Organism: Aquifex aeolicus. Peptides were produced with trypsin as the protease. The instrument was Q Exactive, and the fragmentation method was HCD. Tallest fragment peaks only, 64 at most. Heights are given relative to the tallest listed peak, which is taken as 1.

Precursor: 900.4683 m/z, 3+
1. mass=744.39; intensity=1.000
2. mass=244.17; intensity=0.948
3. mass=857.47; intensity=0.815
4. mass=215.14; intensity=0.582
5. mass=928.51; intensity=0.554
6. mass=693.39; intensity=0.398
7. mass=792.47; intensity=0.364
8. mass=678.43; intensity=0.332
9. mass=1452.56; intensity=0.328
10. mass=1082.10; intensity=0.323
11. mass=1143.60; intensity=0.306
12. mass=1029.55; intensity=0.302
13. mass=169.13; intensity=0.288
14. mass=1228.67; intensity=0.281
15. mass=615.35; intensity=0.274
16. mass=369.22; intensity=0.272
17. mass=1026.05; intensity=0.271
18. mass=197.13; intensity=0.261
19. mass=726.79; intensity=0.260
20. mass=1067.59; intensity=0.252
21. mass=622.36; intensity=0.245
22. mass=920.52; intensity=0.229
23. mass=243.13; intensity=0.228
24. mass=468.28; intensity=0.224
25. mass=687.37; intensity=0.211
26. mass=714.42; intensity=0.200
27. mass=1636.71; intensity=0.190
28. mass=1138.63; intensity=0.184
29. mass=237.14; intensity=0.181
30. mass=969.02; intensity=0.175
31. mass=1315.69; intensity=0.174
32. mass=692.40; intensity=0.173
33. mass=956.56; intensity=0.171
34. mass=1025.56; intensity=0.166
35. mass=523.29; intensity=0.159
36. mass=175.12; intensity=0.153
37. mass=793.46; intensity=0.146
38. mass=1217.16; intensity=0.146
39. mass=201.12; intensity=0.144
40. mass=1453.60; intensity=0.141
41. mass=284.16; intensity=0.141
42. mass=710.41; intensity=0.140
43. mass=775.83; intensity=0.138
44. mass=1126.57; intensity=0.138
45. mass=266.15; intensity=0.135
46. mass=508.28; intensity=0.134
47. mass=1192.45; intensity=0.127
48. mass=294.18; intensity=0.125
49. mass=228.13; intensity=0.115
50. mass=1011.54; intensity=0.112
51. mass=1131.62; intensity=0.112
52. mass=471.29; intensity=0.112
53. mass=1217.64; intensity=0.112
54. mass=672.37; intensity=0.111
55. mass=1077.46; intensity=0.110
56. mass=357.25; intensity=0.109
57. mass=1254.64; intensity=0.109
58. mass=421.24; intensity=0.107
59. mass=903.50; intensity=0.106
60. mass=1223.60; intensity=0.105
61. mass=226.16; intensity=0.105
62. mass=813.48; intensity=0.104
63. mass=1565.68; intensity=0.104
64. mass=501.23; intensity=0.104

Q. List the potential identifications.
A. ELPVSLAFVVDEEQNTALGSENLPK (99%)

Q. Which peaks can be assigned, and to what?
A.
mz,ion
169.13,PV-CO internal
197.13,PV internal
201.12,SL internal
215.14,a2
226.16,y2-H2O
228.13,NL internal
243.13,b2
244.17,y2
266.15,PVS-H2O internal
284.16,PVS internal
357.25,y3
421.24,b4-H2O
468.28,PVSLA internal
471.29,y4
508.28,b5-H2O
615.35,PVSLAF internal
687.37,y6
692.40,b7-H2O
710.41,b7
744.39,y7
857.47,b8
928.51,y9
1011.54,y10-H2O
1029.55,y10
1126.57,y11-NH3
1143.60,y11
1254.64,y12-NH3

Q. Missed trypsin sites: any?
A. No, none.

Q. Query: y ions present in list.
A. y2, y3, y4, y6, y7, y9, y10 and y11.

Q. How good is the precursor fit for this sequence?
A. With a calculated m/z of 900.4640, the error comes to +4.8 ppm.